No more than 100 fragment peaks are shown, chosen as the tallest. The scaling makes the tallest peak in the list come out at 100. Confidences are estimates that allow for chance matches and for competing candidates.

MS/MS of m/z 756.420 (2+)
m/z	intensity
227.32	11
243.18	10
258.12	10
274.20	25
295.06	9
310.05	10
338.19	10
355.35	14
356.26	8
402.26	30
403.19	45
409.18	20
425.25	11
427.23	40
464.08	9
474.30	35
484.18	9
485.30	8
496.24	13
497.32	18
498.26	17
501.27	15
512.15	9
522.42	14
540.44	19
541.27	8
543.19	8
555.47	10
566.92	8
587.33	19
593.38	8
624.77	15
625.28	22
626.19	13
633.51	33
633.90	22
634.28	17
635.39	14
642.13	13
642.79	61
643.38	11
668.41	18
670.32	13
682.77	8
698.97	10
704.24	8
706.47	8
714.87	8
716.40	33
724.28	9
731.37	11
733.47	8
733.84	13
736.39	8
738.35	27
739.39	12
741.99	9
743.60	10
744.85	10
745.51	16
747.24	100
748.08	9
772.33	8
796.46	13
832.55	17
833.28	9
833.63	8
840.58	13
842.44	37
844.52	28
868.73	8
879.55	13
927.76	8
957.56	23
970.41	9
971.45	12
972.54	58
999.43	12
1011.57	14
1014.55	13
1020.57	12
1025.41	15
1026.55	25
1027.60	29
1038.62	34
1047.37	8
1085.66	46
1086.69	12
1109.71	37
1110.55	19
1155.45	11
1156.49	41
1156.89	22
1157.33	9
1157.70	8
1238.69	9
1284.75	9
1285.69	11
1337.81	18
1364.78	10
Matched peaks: y2 +VR at 274.20 | y3 +E at 403.19 | y4 +A at 474.30 | y5 +L at 587.33 | y6 +E at 716.40 | y7 +Q at 844.52 | y8 +Q at 972.54 | y9 +L at 1085.66 | y10 +A at 1156.49 | b2 +EL at 243.18 | b3 +I at 356.26 | b4 +A at 427.23 | b5 +L at 540.44 | b6 +Q at 668.41 | b7 +Q at 796.46 | b9 +EL at 1038.62 | b10 +A at 1109.71 | b11 +E at 1238.69 | b12 +V at 1337.81 | y12-H2O at 1364.78 | b3-H2O at 338.19 | b4-H2O at 409.18 | b5-H2O at 522.42 | b9-H2O at 1020.57 | parent-H2O++ at 747.24 | b5 iso1 at 541.27 | y9 iso1 at 1086.69 | b10 iso1 at 1110.55
Leading candidate: ELIALQQELAEVR, high
Formula: C66H114N18O22
Theoretical neutral mass: 1510.8355 Da
Explained intensity: 43%
Backbone bonds with an ion: 11 of 12
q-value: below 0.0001

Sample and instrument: In terms of species, the sample is from Prymnesium parvum. For digestion, trypsin was used. The fragmentation method was CID, and the measurements were made on Orbitrap Fusion. Fragments were measured at unit resolution, so match them within 0.5 m/z.